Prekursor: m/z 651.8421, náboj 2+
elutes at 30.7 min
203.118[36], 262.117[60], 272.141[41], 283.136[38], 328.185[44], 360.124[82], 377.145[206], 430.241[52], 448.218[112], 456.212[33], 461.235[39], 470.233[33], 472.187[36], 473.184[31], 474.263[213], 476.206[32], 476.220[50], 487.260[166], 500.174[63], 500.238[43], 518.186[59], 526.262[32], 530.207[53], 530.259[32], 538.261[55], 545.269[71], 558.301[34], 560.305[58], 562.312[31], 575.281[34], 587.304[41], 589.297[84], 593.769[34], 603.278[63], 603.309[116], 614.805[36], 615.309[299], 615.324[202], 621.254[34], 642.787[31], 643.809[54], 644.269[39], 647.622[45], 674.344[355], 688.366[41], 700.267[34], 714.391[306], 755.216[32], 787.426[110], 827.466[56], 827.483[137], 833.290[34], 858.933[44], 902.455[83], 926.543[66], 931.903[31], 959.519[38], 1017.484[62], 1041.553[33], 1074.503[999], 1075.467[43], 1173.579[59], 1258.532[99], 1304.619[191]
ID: FNDVIVGAGPSAR - 99%
Formula: C57H91N17O18; Monoisotopic mass: 1301.6728 Da; Error: -2.4 ppm; Protein's organism: Caulobacter vibrioides; Neutral mass: 1301.670 Da; Peptide ends: one end was not made by the enzyme
Assignments:
203.118[36] n/a, 262.117[60] b(2), 272.141[41] n/a, 283.136[38] n/a, 328.185[44] internal-DVI, 360.124[82] b(3)-NH3, 377.145[206] b(3), 430.241[52] y(4), 448.218[112] a(4), 456.212[33] n/a, 461.235[39] n/a, 470.233[33] y(5)-NH3, 472.187[36] n/a, 473.184[31] n/a, 474.263[213] n/a, 476.206[32] n/a, 476.220[50] b(4), 487.260[166] y(5), 500.174[63] n/a, 500.238[43] n/a, 518.186[59] n/a, 526.262[32] n/a, 530.207[53] n/a, 530.259[32] n/a, 538.261[55] n/a, 545.269[71] n/a, 558.301[34] y(6), 560.305[58] n/a, 562.312[31] n/a, 575.281[34] n/a, 587.304[41] n/a, 589.297[84] b(5), 593.769[34] n/a, 603.278[63] n/a, 603.309[116] n/a, 614.805[36] n/a, 615.309[299] n/a, 615.324[202] y(7), 621.254[34] n/a, 642.787[31] n/a, 643.809[54] n/a, 644.269[39] n/a, 647.622[45] n/a, 674.344[355] n/a, 688.366[41] b(6), 700.267[34] n/a, 714.391[306] y(8), 755.216[32] n/a, 787.426[110] n/a, 827.466[56] y(9), 827.483[137] n/a, 833.290[34] n/a, 858.933[44] n/a, 902.455[83] n/a, 926.543[66] y(10), 931.903[31] n/a, 959.519[38] n/a, 1017.484[62] n/a, 1041.553[33] y(11), 1074.503[999] n/a, 1075.467[43] n/a, 1173.579[59] n/a, 1258.532[99] n/a, 1304.619[191] n/a

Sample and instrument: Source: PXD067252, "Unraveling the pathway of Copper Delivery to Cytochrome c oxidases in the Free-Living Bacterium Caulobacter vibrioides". Biological source: Caulobacter vibrioides NA1000. The sample: strain: NA1000; material: whole cells. Enzyme: trypsin. The instrument was timsTOF Pro.